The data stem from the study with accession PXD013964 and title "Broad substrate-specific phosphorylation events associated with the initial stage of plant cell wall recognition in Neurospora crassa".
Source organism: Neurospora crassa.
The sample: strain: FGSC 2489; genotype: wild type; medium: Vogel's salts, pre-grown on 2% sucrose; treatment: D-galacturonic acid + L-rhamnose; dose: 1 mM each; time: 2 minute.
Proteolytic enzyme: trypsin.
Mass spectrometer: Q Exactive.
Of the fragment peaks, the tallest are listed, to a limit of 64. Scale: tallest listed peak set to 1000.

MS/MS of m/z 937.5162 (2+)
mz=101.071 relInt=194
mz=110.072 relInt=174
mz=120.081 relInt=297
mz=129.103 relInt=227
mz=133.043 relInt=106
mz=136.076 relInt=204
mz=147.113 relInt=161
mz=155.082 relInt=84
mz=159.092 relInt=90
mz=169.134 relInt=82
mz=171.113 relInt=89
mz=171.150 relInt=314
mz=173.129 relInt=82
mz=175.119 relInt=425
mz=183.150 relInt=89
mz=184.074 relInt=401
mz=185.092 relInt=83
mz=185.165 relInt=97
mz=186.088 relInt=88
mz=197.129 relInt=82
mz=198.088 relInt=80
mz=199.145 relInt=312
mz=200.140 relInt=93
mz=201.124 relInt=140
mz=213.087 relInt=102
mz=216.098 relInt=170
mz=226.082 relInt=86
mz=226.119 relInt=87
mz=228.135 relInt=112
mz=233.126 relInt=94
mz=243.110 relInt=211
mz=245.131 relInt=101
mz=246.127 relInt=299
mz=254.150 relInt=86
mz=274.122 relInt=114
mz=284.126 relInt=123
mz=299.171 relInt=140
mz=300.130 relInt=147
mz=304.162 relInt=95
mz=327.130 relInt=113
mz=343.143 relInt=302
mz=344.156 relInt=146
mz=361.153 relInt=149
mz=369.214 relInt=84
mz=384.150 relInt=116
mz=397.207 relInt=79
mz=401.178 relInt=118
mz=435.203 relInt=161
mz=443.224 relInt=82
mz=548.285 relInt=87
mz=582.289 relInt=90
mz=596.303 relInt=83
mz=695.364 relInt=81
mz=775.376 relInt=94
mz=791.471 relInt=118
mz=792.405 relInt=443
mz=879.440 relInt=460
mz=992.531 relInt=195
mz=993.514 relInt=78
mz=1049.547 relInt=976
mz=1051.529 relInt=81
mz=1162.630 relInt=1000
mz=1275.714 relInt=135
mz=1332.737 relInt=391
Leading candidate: VVTNQGILGLSPFLMER
Assignment confidence: 0.99
Close rivals: none
Modifications: none | Theoretical neutral mass: 1873.0132 Da | Precursor error: +2.5 ppm | Share of listed intensity explained: 64% | Bonds covered: 12 of 16 | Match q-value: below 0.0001 | Source protein: Uncharacterized protein (NCU04588, Q1K652) | Protein positions: 190-206 | Taxon: Neurospora crassa
Annotated peaks: 101.07: imm(Q), 120.08: imm(F), 171.11: internal GI, 171.15: a2, 173.13: internal VT-CO, 175.12: y1, 185.09: internal SP, 186.09: internal QG, 198.09: internal TN-H2O, 199.15: b2, 201.12: internal VT, 216.10: internal TN, 243.11: internal NQ, 245.13: internal PF, 299.17: internal QGI, 300.13: internal NQG, 304.16: y2, 344.16: internal TNQ, 397.21: b4-NH3, 401.18: internal TNQG, 435.20: y3, 443.22: internal VTNQ, 548.29: y4, 582.29: b6-NH3, 775.38: y6-NH3, 792.41: y6, 879.44: y7, 992.53: y8, 1049.55: y9, 1162.63: y10, 1275.71: y11, 1332.74: y12